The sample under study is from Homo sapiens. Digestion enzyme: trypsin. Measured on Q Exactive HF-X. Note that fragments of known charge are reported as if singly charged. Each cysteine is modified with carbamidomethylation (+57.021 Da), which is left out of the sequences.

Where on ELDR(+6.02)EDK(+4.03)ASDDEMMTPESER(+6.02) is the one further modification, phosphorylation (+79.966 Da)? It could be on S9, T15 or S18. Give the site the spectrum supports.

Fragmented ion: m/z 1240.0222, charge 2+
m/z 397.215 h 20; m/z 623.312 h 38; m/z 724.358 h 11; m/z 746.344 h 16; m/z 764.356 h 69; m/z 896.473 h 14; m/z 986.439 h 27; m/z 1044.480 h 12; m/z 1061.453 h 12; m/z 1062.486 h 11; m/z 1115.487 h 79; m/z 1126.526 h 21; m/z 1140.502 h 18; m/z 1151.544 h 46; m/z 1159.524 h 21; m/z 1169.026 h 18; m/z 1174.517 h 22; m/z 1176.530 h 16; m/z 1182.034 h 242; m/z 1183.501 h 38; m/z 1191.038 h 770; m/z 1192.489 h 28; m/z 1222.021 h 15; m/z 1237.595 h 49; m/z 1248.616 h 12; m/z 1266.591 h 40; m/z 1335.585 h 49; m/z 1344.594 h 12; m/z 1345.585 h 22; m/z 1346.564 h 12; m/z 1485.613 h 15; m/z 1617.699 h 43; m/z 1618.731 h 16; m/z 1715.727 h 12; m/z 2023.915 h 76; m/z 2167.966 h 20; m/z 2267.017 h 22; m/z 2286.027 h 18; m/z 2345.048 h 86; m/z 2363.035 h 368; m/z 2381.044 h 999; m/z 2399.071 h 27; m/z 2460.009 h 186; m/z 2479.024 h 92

The site turns out to be S9: ELDR(+6.02)EDK(+4.03)AS(+79.97)DDEMMTPESER(+6.02). Take y6 at 724.358, y8 at 986.439 and y9 at 1115.487: this evidence fits S9 and not T15. When tested against y5 at 623.312, y8 at 986.439 and y9 at 1115.487, the placement at S9 holds and the placement at S18 does not.

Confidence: 99%
Fragment annotation: {"y3": 397.215, "y5": 623.312, "y6": 724.358, "b6-H2O": 746.344, "b6": 764.356, "b7": 896.473, "y8": 986.439, "y17++": 1061.453, "y9": 1115.487, "y19-H3PO4++": 1126.526, "b10-H3PO4": 1151.544, "p-H3PO4++": 1191.038, "b11-H3PO4": 1266.591, "b11-H2O": 1346.564, "y13-H3PO4": 1485.613, "y14-H3PO4": 1617.699, "y17-H3PO4": 2023.915}